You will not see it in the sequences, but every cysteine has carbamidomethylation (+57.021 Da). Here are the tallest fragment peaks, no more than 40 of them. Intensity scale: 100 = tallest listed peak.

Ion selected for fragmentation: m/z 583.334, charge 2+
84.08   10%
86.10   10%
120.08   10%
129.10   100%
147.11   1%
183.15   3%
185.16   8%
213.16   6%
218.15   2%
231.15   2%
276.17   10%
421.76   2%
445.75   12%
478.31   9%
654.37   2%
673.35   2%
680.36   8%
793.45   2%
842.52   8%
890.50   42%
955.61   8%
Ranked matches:
- FKPLGEYLAK (confidence 0.99)
PTMs: none | Formula: C57H88N12O14 | Backbone bonds with an ion: 5 of 9 | Protein: Phosphonate transport system-binding protein (ptxB, Q88PM6) | Residues: 44-53 | Precursor neutral mass: 1164.653 Da | Order not shown by the fragments: F1-K2, G5-L8
Peak labels:
  84.08 imm. K-17
  86.10 imm. L/I
  120.08 imm. F
  129.10 y1-18
  147.11 y1
  218.15 y2
  276.17 b2
  445.75 y8^2+
  673.35 int PLGEYL
  680.36 y6
  793.45 y7
  890.50 y8

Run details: Source species: Pseudomonas putida KT2440. The sample: strain: PaW85 (KT2440 isogenic); material: whole cells; genotype: wild type; medium: M9 glucose + casamino acids; time: mid-log phase. Digested with trypsin. Instrument for these spectra: LTQ Orbitrap XL.